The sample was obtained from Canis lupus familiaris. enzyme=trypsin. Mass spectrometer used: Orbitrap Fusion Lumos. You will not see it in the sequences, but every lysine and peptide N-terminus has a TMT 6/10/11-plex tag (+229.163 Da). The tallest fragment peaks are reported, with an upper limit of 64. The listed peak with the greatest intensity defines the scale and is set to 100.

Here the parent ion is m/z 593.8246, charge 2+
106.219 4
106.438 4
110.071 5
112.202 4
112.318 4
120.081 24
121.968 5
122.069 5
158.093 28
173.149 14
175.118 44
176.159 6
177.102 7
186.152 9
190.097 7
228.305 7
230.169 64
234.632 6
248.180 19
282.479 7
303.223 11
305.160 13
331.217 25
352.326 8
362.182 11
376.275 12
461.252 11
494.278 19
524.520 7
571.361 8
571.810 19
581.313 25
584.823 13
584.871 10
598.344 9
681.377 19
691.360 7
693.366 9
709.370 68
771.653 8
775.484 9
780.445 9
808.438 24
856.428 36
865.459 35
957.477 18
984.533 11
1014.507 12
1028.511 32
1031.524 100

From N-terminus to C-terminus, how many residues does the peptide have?
It contains 8 residues.

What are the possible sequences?
TYSQVGFR
ID confidence: near certain, 99%
Alternative assignments: none in contention

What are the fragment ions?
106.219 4 n/a
106.438 4 n/a
110.071 5 n/a
112.202 4 n/a
112.318 4 n/a
120.081 24 Imm-F
121.968 5 n/a
122.069 5 n/a
158.093 28 y1-NH3
173.149 14 n/a
175.118 44 y1
176.159 6 n/a
177.102 7 n/a
186.152 9 n/a
190.097 7 n/a
228.305 7 n/a
230.169 64 cleaved tag
234.632 6 n/a
248.180 19 n/a
282.479 7 n/a
303.223 11 a1
305.160 13 y2-NH3
331.217 25 b1
352.326 8 n/a
362.182 11 y3-NH3
376.275 12 n/a
461.252 11 y4-NH3
494.278 19 b2
524.520 7 n/a
571.361 8 n/a
571.810 19 n/a
581.313 25 b3
584.823 13 parent-H2O 2+
584.871 10 n/a
598.344 9 n/a
681.377 19 a4
691.360 7 b4-H2O
693.366 9 y6
709.370 68 b4
771.653 8 n/a
775.484 9 n/a
780.445 9 a5
808.438 24 b5
856.428 36 y7
865.459 35 b6
957.477 18 n/a
984.533 11 n/a
1014.507 12 n/a
1028.511 32 n/a
1031.524 100 n/a

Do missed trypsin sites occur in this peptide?
None.

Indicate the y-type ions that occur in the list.
y1, y6 and y7.

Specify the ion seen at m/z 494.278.
The ion observed at m/z 494.278 is b2. It represents the first 2 residues (TY), charge 1+.